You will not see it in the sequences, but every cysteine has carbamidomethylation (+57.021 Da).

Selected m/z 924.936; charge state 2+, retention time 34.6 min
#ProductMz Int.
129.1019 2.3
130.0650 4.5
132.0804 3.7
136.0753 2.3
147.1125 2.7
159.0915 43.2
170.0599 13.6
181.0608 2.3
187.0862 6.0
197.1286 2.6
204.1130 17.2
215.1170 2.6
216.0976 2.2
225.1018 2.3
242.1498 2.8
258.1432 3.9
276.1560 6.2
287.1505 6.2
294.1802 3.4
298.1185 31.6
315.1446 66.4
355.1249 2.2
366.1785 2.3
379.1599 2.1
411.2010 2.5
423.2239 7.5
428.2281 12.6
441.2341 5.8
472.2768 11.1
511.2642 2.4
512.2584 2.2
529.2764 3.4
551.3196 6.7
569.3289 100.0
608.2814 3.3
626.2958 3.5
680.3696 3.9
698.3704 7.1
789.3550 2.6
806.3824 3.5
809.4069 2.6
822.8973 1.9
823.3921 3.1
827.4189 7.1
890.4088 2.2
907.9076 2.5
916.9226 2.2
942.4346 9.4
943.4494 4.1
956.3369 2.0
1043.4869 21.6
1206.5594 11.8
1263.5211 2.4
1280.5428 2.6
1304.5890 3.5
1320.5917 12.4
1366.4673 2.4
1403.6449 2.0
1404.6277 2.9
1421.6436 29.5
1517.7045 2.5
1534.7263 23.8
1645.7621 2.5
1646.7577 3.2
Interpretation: WQITNYTDEEPPVEK
Conf.: 99%
Modifications: none
Elemental formula: C83H121N19O29
Monoisotopic mass: 1847.8578 Da
Bonds covered: 12 of 14
Protein match: Complex I-49kD (NEZAVI_LOCUS13518, A0A9P0MVN5)
Residues whose order the peaks leave open: W1-Q2, P12-V13
Assignments:
129.1019 → y1-H2O
136.0753 → Y immonium
147.1125 → y1
159.0915 → W immonium
197.1286 → int(PV)
216.0976 → int(TN)
242.1498 → int(QI)
258.1432 → y2-H2O
276.1560 → y2
287.1505 → a2
294.1802 → int(PPV)
298.1185 → b2-NH3
315.1446 → b2
379.1599 → int(TNY)
411.2010 → b3-NH3
423.2239 → int(EPPV)
428.2281 → b3
472.2768 → y4
511.2642 → b4-H2O
529.2764 → b4
551.3196 → y5-H2O
569.3289 → y5
626.2958 → b5-NH3
698.3704 → y6
789.3550 → b6-NH3
806.3824 → b6
809.4069 → y7-H2O
822.8973 → y14-H2O 2+
823.3921 → y14-H2O 2+ isotope
827.4189 → y7
890.4088 → b7-NH3
942.4346 → y8
1043.4869 → y9
1206.5594 → y10
1263.5211 → b10-NH3
1280.5428 → b10
1320.5917 → y11
1404.6277 → y12-NH3
1421.6436 → y12
1517.7045 → y13-NH3
1534.7263 → y13
1645.7621 → y14-NH3
1646.7577 → y14-NH3 isotope

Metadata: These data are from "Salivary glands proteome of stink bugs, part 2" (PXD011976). The material is from Nezara viridula. Sample conditions: material: salivary glands; sex and stage: mature female; extract: soluble protein extract, trypsin digest. Digestion enzyme: trypsin. These spectra were measured on Q Exactive Plus.